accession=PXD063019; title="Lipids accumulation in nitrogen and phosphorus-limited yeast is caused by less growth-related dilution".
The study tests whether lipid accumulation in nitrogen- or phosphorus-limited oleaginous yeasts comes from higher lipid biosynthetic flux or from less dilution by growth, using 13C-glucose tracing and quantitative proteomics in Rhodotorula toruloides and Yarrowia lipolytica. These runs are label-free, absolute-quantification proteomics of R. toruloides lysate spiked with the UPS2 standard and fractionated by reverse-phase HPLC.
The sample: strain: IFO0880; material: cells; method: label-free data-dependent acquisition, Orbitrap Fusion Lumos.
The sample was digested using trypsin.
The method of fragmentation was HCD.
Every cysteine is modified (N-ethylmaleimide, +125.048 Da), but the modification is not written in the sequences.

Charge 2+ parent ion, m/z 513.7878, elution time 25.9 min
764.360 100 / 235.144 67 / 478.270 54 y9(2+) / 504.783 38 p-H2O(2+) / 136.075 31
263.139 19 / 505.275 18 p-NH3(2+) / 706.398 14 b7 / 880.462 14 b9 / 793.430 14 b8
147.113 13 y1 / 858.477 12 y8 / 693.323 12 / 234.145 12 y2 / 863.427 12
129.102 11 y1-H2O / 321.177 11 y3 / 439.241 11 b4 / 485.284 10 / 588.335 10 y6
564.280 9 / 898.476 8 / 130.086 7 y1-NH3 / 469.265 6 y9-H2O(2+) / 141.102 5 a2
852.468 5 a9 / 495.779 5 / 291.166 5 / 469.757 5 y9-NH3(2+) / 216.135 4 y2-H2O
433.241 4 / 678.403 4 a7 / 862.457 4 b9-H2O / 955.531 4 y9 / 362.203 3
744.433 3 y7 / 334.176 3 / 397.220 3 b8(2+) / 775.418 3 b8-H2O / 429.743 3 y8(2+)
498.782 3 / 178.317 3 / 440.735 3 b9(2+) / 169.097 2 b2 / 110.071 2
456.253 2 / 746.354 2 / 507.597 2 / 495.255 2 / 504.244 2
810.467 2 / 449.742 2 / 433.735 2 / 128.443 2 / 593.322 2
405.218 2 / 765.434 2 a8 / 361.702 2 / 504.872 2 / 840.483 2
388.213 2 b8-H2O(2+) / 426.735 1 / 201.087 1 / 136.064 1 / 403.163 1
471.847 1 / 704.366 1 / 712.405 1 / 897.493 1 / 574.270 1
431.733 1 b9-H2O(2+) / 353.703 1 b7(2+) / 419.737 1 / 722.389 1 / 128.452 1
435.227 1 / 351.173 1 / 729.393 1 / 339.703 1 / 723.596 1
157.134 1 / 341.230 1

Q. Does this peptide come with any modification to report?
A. Modifications to report: none.

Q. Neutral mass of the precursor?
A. Take the m/z, subtract 1.00728, multiply what remains by 2, and you get 1025.561 Da.

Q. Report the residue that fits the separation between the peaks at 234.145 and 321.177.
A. The distance between the peaks is 87.032, which fits the residue mass of serine (S), 87.032.

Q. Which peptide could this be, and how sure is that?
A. APNRPGLSSK, probability 0.99